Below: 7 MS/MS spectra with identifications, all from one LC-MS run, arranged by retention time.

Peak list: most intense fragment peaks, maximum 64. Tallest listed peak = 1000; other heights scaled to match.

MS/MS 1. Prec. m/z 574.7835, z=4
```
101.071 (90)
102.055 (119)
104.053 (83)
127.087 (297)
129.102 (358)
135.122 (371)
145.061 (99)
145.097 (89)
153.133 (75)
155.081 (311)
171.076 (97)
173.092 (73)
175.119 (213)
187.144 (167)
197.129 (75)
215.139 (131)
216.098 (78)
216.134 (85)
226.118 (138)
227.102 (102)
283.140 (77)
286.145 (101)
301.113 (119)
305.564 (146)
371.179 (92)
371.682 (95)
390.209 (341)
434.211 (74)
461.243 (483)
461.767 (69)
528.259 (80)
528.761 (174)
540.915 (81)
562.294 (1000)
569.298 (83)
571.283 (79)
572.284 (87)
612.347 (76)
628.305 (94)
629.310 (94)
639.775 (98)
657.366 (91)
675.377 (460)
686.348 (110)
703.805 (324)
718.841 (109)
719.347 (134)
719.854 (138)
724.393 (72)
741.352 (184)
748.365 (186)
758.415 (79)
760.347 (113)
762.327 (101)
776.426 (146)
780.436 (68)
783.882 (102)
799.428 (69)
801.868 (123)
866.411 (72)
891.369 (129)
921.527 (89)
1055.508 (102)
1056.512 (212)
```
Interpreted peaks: 175.119 = y(1) +R; 390.209 = y(3) +SQ; 461.243 = y(4) +A; 562.294 = y(5) +T; 675.377 = y(6) +L; 776.426 = y(7) +T; 145.061 = b(2) +GS; 762.327 = b(8); 891.369 = b(9) +E; 639.775 = b(13)++; 703.805 = b(14)++ +Q; 760.347 = b(15)++ +L; 540.915 = b(16)+++ +T; 657.366 = y(6)-H2O; 758.415 = y(7)-H2O; 301.113 = b(4)-H2O; 801.868 = b(16)-H2O++; 145.097 = internal-TA-CO; 155.081 = internal-TA-H2O; 173.092 = internal-TA; 187.144 = internal-LT-CO; 197.129 = internal-LT-H2O; 215.139 = internal-LT; 216.098 = internal-SQ; 216.134 = internal-SK; 101.071 = Q immonium; 102.055 = E immonium
Matches: {"GSSSKDAEESKGN[+0.9840]QLTLTASQR via the M+1 peak": "85%"}
Explained intensity: 53% | Precursor neutral mass: 2295.105 Da (M+1 peak) | Order taken from the database: G1-S2, S3-E8, S10-N13, S20-Q21

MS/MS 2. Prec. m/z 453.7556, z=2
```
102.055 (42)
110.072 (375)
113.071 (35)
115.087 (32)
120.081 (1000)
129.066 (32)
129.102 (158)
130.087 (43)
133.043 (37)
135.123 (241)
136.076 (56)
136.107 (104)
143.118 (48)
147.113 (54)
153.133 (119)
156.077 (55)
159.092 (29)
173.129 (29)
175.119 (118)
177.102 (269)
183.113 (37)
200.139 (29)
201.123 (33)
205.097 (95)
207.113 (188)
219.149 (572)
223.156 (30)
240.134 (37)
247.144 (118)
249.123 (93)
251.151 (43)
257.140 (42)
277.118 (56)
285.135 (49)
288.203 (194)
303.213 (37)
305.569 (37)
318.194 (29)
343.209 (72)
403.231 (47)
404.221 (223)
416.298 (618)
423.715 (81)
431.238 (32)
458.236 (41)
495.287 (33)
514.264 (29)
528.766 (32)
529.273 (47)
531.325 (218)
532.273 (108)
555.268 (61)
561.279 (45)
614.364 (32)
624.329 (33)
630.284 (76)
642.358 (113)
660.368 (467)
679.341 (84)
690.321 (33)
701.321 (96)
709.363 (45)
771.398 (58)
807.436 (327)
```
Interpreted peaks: 147.113 = y(1) +K; 303.213 = y(2) +R; 416.298 = y(3) +I; 531.325 = y(4) +D; 660.368 = y(5) +E; 807.436 = y(6) +F; 404.221 = y(6)++; 247.144 = b(2) +VF; 129.102 = y(1)-H2O; 130.087 = y(1)-NH3; 642.358 = y(5)-H2O; 219.149 = a(2); 249.123 = internal-FE-CO; 277.118 = internal-FE; 514.264 = internal-EDIR; 102.055 = E immonium; 120.081 = F immonium
Matches: {"VFEDIRK": "99%"}
Explained intensity: 54% | Precursor neutral mass: 905.497 Da | Order taken from the database: none

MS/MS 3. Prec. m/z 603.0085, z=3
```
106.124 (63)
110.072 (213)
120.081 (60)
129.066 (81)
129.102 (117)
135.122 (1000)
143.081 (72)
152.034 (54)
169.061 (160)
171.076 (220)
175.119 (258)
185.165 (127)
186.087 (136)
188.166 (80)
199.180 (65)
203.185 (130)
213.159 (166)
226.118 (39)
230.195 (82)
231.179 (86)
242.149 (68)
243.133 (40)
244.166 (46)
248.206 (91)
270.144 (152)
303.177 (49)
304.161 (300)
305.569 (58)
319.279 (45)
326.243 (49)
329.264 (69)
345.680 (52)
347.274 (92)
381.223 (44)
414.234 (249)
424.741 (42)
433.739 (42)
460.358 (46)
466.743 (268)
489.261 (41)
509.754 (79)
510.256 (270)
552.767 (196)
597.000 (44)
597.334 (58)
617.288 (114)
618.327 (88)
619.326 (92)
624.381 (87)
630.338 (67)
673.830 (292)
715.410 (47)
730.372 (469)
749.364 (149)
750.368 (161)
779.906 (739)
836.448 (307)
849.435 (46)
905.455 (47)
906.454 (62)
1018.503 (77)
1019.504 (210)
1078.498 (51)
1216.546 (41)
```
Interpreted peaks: 175.119 = y(1) +R; 303.177 = y(2) +Q; 715.410 = y(6); 624.381 = b(6); 381.223 = b(7)++ +H; 424.741 = b(8)++ +S; 489.261 = b(9)++ +E; 110.072 = H immonium
Matches: {"SARPLVHSELAVLEQR via the M+2 peak": "90%"}
Explained intensity: 9% | Precursor neutral mass: 1806.004 Da (M+2 peak) | Order taken from the database: S1-V6, A11-E14

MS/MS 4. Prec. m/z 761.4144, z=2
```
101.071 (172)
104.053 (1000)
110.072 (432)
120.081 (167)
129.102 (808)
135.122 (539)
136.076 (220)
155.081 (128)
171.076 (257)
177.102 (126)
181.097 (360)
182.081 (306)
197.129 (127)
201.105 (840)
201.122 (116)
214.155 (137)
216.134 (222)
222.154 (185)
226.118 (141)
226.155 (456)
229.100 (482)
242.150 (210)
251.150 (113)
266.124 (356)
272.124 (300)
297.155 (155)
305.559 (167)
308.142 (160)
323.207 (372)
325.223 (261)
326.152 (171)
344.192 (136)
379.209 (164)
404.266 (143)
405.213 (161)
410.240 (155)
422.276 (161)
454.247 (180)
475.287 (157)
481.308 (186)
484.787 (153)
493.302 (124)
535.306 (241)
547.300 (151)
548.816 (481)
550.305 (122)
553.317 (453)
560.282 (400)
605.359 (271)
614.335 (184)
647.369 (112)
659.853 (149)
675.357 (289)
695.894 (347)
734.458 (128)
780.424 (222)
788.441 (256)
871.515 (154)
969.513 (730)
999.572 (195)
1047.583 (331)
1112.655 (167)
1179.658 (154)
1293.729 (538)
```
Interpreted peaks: 182.081 = y(1) +Y; 560.282 = y(4) +HQL; 969.513 = y(8); 1293.729 = y(11) +PKV; 647.369 = y(11)++; 695.894 = y(12)++ +P; 229.100 = b(2) +MP; 326.152 = b(3) +P; 454.247 = b(4) +K; 553.317 = b(5) +V; 550.305 = b(10)++; 614.335 = b(11)++ +Q; 405.213 = y(3)-H2O; 1179.658 = y(10)-NH3; 308.142 = b(3)-H2O; 535.306 = b(5)-H2O; 201.105 = a(2); 197.129 = internal-VP; 214.155 = internal-QL-CO; 226.118 = internal-PQ; 226.155 = internal-PK; 242.150 = internal-QL; 251.150 = internal-IH; 266.124 = internal-HQ; 297.155 = internal-PQA; 323.207 = internal-PPK; 325.223 = internal-PKV; 379.209 = internal-IHQ; 410.240 = internal-PQAI; 422.276 = internal-PPKV; 547.300 = internal-PQAIH; 675.357 = internal-PQAIHQ; 101.071 = Q immonium; 104.053 = M immonium; 110.072 = H immonium; 136.076 = Y immonium
Matches: {"MPPKVPQAIHQLY": "99%"}
Explained intensity: 62% | Precursor neutral mass: 1520.814 Da | Order taken from the database: P6-I9

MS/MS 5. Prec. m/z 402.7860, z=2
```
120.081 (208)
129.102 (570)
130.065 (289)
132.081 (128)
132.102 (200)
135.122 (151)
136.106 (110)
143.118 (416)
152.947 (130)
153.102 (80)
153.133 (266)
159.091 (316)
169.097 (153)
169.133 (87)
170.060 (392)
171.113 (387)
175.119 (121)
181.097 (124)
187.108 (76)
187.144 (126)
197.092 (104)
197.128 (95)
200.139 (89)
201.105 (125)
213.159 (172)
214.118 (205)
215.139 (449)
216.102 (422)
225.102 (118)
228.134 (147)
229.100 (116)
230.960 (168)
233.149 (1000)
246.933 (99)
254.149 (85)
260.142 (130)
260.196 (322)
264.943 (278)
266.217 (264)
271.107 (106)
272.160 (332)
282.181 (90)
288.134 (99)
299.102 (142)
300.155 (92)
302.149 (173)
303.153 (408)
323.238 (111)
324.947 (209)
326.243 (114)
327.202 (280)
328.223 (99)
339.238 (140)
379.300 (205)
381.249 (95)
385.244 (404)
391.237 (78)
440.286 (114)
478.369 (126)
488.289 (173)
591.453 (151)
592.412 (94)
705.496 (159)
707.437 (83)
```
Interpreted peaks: 153.133 = y(1) +K[+6.0201]; 266.217 = y(2) +I; 379.300 = y(3) +I; 478.369 = y(4) +V; 591.453 = y(5) +L; 705.496 = y(6) +N; 214.118 = b(2) +VN; 327.202 = b(3) +L; 135.122 = y(1)-H2O; 136.106 = y(1)-NH3; 197.092 = b(2)-NH3
Matches: {"VNLVIIK[+6.0201]": "90%"}
Explained intensity: 16% | Precursor neutral mass: 803.557 Da | Order taken from the database: none

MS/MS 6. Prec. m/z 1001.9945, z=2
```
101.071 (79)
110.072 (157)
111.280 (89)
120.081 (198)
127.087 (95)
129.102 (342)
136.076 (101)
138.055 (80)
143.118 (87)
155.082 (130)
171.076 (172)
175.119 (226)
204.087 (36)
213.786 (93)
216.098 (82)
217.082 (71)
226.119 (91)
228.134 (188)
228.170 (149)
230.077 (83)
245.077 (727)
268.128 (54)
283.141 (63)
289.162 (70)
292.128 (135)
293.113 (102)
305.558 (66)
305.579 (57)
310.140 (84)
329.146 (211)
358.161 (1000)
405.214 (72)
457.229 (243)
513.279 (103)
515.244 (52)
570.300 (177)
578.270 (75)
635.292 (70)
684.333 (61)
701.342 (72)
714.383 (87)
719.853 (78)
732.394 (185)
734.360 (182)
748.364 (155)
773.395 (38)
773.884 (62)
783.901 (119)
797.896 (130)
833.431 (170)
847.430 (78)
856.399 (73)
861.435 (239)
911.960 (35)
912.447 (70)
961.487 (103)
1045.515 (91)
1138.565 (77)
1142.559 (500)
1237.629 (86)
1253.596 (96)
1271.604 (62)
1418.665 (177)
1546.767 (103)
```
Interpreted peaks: 310.140 = y(2) +QY; 773.395 = y(7); 1045.515 = y(10) +GQS; 1142.559 = y(11) +P; 1271.604 = y(12) +E; 1418.665 = y(13) +F; 1546.767 = y(14) +K; 773.884 = y(14)++; 245.077 = b(2) +DE; 358.161 = b(3) +L; 457.229 = b(4) +V; 732.394 = b(6) +KF; 861.435 = b(7) +E; 684.333 = b(12)++; 719.853 = b(13)++ +A; 748.364 = b(14)++ +G; 797.896 = b(15)++ +V; 847.430 = b(16)++ +V; 292.128 = y(2)-H2O; 293.113 = y(2)-NH3; 1253.596 = y(12)-H2O; 714.383 = b(6)-H2O; 217.082 = a(2); 127.087 = internal-PG-CO; 155.082 = internal-PG; 216.098 = internal-QS; 228.134 = internal-VQ; 228.170 = internal-VK; 283.141 = internal-PGQ; 405.214 = internal-KFE; 578.270 = internal-PGQSHA; 101.071 = Q immonium; 110.072 = H immonium; 120.081 = F immonium; 136.076 = Y immonium
Matches: {"DELVKFEPGQSHAGVVQY": "99%"}
Explained intensity: 65% | Precursor neutral mass: 2001.974 Da | Order taken from the database: D1-E2, G9-S11, Q17-Y18

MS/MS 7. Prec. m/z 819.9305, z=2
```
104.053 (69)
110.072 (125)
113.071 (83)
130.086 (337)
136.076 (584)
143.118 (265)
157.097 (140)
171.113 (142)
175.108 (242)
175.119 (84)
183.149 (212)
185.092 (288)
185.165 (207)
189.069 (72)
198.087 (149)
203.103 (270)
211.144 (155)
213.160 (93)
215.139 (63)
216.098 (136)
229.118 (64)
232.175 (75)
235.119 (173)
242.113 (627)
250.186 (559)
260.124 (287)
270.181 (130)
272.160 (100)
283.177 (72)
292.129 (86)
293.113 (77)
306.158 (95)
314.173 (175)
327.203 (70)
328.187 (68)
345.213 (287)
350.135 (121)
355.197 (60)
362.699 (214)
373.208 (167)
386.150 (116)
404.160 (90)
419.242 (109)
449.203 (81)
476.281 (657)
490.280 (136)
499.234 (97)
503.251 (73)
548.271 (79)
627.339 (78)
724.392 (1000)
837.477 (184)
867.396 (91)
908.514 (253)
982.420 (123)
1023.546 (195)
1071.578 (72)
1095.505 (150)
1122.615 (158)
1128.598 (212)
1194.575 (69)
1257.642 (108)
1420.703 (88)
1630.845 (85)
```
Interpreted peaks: 250.186 = y(2) +PK[+6.0201]; 476.281 = y(4) +PE; 1023.546 = y(9); 1122.615 = y(10) +V; 189.069 = b(2) +GM; 404.160 = b(4) +NT; 232.175 = y(2)-H2O; 386.150 = b(4)-H2O; 499.234 = b(5)-H2O; 270.181 = internal-LVG; 328.187 = internal-DLV; 449.203 = internal-GYDL; 104.053 = M immonium; 136.076 = Y immonium
Matches: {"GMNTLVGYDLVPEPK[+6.0201]": "90%"}
Explained intensity: 26% | Precursor neutral mass: 1637.846 Da | Order taken from the database: G1-M2, N3-T4, G7-V11, P12-E13, P14-K15

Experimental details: Derived from Mus musculus. Recorded for this sample: treatment: pulsed SILAC heavy lysine diet. Peptides were generated by digestion with trypsin. These are HCD spectra.